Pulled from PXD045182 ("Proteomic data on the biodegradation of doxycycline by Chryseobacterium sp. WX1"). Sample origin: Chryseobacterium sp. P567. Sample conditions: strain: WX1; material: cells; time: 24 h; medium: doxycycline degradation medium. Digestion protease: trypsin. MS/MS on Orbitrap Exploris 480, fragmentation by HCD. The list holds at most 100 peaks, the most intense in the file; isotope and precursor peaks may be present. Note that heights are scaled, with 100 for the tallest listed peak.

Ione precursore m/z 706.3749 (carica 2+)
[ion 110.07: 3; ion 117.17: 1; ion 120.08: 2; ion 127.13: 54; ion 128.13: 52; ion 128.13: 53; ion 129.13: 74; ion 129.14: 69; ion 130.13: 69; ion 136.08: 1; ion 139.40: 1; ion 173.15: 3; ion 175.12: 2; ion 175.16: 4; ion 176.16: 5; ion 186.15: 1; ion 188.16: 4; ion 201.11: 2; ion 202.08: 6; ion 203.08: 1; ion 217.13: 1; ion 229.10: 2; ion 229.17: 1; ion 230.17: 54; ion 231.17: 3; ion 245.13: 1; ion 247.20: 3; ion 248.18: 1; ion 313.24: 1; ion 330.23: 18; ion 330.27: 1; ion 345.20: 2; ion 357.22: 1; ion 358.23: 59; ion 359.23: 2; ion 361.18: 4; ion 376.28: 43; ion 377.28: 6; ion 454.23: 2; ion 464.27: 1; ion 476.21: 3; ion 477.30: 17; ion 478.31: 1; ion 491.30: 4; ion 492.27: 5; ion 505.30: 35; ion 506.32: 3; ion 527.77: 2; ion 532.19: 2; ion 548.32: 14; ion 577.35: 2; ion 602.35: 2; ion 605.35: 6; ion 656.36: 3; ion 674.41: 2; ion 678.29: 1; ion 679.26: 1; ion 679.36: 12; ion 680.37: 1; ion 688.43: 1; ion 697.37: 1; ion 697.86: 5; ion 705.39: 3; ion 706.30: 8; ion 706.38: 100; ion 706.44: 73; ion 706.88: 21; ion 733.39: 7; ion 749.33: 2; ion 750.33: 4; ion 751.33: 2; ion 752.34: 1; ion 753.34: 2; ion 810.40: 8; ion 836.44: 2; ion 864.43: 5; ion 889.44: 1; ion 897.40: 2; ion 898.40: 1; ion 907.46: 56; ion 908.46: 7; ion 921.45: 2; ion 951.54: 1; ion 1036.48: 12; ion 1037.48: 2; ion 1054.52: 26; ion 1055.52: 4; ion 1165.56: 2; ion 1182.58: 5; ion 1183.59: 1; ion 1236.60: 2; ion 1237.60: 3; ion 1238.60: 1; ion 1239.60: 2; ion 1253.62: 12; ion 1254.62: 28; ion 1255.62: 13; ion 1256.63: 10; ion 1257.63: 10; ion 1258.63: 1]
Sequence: [+229.1629]-QFPMMGDK[+229.1629]
Probability correct: 0.99
Mods: a TMT 6/10/11-plex tag on the N-terminus and a TMT 6/10/11-plex tag on K8 | Calculated mass: 1410.7405 Da | Mass error: -3.7 ppm | Share of listed intensity explained: 78% | Bond coverage: 7 of 7 | Residues whose order the peaks leave open: none
Fragment ions: 376.28: y1, 491.30: y2, 548.32: y3, 679.36: y4, 810.40: y5, 907.46: y6, 454.23: y6^2+, 1054.52: y7, 527.77: y7^2+, 358.23: b1, 505.30: b2, 602.35: b3, 733.39: b4, 864.43: b5, 921.45: b6, 1036.48: b7, 889.44: y6-H2O, 330.23: a1, 477.30: a2, 705.39: a4, 836.44: a5, 697.37: precursor-H2O^2+, 697.86: precursor-NH3^2+, 706.38: precursor^2+, 201.11: PM-CO internal, 217.13: FP-CO internal, 229.10: PM internal, 245.13: FP internal, 532.19: PMMGD internal, 120.08: imm(F), 230.17: intact tag, 127.13: reporter, 128.13: reporter, 128.13: reporter, 129.13: reporter, 129.14: reporter, 130.13: reporter, 231.17: intact tag isotope, 359.23: b1 isotope, 377.28: y1 isotope, 478.31: a2 isotope, 680.37: y4 isotope, 706.88: precursor^2+ isotope, 908.46: y6 isotope, 1037.48: b7 isotope, 1055.52: y7 isotope